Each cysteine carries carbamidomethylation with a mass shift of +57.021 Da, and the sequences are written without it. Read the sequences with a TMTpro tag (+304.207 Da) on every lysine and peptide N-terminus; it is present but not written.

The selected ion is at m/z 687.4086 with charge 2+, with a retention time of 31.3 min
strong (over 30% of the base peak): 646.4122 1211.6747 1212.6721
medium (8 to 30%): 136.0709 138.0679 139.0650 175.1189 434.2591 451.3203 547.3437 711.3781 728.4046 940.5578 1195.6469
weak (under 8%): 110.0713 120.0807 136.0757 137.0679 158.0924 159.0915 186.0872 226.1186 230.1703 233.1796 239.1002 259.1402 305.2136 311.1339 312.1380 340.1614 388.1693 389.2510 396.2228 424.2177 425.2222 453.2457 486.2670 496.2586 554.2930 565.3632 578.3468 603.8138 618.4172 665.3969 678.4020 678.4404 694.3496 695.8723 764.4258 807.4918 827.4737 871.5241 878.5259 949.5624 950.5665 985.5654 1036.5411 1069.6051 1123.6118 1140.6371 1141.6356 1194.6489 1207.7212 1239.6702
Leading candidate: ELVPQNLTR
Chance of being right: 99%
Modified residues: only the fixed ones; Elemental formula: C54[13C]7H105N15[15N]2O18; Mass error: +2.0 ppm; Intensity explained: 30%; Cleavages seen: 6 of 8; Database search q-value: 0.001; From protein: Unconventional myosin-VIIb (Myo7b, Q99MZ6); Protein positions: 1956-1964; Precursor neutral mass: 1372.803 Da
Ions assigned:
  175.1189 y(1)
  389.2510 y(3)
  728.4046 y(6)
  827.4737 y(7)
  940.5578 y(8)
  434.2591 b(1)
  547.3437 b(2)
  646.4122 b(3)
  871.5241 b(5)
  985.5654 b(6)
  158.0924 y(1)-NH3
  259.1402 y(2)-NH3
  486.2670 y(4)-NH3
  711.3781 y(6)-NH3
  618.4172 a(3)
  678.4020 precursor-H2O++
  340.1614 int. PQN
  453.2457 int. PQNL
  554.2930 int. PQNLT
  305.2136 whole tag

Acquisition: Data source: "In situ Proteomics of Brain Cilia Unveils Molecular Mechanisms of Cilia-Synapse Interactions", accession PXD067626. The sample was taken from Mus musculus. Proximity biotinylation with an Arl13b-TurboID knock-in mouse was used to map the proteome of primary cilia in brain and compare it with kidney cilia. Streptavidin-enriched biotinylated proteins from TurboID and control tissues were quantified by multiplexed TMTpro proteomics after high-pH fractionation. Sample details: extract: streptavidin-enriched biotinylated proteins; fraction: fraction 5. Protein digestion was performed with trypsin. Dissociation method: HCD.